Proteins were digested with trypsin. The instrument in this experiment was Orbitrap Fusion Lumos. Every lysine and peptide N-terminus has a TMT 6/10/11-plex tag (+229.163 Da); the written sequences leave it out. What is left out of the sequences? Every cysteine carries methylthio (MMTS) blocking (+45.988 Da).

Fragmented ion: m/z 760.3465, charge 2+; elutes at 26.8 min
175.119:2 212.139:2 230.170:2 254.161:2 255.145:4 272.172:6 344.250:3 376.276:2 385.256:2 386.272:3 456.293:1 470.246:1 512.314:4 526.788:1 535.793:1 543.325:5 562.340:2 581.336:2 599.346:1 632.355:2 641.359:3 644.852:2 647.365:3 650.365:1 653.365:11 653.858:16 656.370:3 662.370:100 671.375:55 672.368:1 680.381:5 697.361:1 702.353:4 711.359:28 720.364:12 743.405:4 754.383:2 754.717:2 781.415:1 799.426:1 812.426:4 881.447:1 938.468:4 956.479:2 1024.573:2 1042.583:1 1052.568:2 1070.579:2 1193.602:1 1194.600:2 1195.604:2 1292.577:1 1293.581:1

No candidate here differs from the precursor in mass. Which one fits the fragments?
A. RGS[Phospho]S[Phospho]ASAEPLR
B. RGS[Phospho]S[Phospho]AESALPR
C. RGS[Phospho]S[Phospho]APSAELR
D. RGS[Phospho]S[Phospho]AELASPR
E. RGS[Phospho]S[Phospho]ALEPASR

B = RGS[Phospho]S[Phospho]AESALPR.

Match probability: 0.90
Close rivals: RGS[Phospho]SAES[Phospho]ALPR (prob. 0.05)
Peak annotations for the leading candidate: y1+ at 175.119, y2+ at 272.172, y3+ at 385.256, y4+ at 456.293, y5+ at 543.325, y6+ at 672.368, y7+ at 743.405, b1+ at 386.272, y2-H2O+ at 254.161, y2-NH3+ at 255.145, y8-H3PO4+ at 812.426, b3-H3PO4+ at 512.314, parent-H3PO4++ at 711.359, intact tag at 230.170